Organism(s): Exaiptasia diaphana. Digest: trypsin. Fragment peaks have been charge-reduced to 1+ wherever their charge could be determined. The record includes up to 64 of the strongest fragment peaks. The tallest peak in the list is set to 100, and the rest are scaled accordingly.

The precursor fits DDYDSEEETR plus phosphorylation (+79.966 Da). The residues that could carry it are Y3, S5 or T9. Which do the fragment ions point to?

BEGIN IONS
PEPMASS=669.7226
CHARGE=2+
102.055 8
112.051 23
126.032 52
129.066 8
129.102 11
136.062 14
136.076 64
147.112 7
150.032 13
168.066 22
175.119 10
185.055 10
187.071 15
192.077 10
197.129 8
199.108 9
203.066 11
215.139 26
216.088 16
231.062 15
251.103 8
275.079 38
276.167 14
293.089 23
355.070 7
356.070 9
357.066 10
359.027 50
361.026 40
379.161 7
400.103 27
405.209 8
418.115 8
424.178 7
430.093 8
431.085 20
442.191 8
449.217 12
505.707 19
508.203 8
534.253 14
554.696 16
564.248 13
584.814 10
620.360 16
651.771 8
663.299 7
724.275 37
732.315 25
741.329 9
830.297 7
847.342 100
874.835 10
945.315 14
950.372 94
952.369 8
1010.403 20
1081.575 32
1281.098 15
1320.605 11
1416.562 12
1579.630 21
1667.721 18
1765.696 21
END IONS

Position of the modification: S5. Written out: DDYDS[+79.9663]EEETR. What is seen for y6 at 830.297 and y7 at 945.315 fits S5 and does not fit Y3. y2 at 276.167, y3 at 405.209 and y4 at 534.253 can be matched with the modification on S5, but not with it on T9.

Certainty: 0.99
Assignments: y1 at 175.119; y2 at 276.167; y3 at 405.209; y4 at 534.253; y5 at 663.299; y6 at 830.297; y7 at 945.315; y8^2 at 554.696; b2 at 231.062; y6-98 at 732.315; y7-98 at 847.342; y7-98^2 at 424.178; y8-98 at 1010.403; y8-98^2 at 505.707; a2 at 203.066; imm(E) at 102.055; imm(Y) at 136.076